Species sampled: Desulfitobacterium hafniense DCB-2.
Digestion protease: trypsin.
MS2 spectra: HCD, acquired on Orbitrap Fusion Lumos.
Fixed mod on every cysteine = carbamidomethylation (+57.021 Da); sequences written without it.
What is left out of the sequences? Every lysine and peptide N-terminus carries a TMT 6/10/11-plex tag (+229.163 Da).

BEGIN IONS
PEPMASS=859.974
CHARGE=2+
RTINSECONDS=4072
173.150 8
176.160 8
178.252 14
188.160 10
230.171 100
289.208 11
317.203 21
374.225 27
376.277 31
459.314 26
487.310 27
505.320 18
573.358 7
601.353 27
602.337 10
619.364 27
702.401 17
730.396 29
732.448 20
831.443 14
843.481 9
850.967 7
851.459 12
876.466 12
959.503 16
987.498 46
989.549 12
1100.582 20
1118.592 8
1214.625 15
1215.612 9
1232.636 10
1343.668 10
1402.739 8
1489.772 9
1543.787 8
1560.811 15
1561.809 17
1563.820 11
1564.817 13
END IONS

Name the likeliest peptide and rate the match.
SGLNEEQLNEK
Est. probability: 99%
Lower-ranked matches: none

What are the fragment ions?
376.28 = y1 | 505.32 = y2 | 619.36 = y3 | 732.45 = y4 | 989.55 = y6 | 1118.59 = y7 | 1232.64 = y8 | 1402.74 = y10 | 317.20 = b1 | 374.23 = b2 | 487.31 = b3 | 601.35 = b4 | 730.40 = b5 | 987.50 = b7 | 1100.58 = b8 | 1214.63 = b9 | 1343.67 = b10 | 602.34 = y3-NH3 | 843.48 = y5-NH3 | 1215.61 = y8-NH3 | 289.21 = a1 | 459.31 = a3 | 573.36 = a4 | 702.40 = a5 | 959.50 = a7 | 850.97 = prec-H2O++ | 851.46 = prec-NH3++ | 230.17 = intact tag

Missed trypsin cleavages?
Zero missed sites.